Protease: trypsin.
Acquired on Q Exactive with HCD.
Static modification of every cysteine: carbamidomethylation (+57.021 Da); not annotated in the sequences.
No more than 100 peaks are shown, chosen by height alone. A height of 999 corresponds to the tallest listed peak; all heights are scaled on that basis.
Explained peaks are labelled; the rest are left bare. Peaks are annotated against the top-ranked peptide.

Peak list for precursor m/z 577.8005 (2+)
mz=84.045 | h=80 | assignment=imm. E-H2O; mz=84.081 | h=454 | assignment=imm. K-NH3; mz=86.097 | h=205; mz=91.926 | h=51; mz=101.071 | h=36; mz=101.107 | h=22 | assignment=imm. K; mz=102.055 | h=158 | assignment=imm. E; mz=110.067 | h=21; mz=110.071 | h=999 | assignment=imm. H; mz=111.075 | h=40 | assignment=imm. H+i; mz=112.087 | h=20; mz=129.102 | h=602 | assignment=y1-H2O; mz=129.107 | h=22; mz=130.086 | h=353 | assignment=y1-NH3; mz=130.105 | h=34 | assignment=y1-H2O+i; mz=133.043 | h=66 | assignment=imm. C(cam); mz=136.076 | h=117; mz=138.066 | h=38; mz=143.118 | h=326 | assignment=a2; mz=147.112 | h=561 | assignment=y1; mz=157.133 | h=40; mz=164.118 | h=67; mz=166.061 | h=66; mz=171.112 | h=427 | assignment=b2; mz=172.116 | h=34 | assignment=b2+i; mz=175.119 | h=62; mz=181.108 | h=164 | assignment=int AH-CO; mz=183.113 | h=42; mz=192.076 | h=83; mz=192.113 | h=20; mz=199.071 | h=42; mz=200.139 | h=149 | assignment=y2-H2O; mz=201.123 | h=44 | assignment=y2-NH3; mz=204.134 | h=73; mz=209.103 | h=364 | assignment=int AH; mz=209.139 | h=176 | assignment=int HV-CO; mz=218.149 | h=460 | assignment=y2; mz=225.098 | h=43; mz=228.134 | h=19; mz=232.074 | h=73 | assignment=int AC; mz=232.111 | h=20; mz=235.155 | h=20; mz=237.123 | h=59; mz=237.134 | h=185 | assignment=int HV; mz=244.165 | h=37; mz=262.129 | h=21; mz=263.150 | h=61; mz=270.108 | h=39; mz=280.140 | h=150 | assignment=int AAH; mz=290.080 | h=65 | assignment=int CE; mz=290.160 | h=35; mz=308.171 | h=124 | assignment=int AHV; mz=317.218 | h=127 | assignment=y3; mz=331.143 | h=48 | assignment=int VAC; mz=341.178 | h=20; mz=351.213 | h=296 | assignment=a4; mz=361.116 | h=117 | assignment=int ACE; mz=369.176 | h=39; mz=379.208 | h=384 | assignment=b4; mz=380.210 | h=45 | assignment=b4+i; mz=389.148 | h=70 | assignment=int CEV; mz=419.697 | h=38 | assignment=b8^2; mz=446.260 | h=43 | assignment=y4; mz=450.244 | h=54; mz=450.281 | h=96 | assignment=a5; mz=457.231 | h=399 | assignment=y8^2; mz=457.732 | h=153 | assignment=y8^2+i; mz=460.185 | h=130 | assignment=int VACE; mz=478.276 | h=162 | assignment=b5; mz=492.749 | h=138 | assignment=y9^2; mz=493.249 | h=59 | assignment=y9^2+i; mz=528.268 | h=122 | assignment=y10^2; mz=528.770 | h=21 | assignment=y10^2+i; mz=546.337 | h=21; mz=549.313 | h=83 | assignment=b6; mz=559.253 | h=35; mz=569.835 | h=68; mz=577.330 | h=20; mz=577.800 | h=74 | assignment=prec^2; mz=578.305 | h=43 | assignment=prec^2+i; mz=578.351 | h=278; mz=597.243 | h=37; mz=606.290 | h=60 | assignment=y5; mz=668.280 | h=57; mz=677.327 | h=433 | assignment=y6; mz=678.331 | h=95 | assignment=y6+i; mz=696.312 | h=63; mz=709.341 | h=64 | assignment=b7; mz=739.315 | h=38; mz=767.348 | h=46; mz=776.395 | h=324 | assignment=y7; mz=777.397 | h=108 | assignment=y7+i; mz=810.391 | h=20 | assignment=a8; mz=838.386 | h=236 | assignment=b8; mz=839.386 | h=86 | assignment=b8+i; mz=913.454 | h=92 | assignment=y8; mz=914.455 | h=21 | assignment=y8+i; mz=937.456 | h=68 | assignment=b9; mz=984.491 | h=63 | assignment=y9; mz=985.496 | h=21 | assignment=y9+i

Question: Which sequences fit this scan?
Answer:
- VAAHVACEVAK, probability 99%

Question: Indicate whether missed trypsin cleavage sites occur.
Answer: Missed sites: 0.

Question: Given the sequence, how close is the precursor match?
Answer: The theoretical m/z is 577.8030, which gives an error of -4.3 ppm.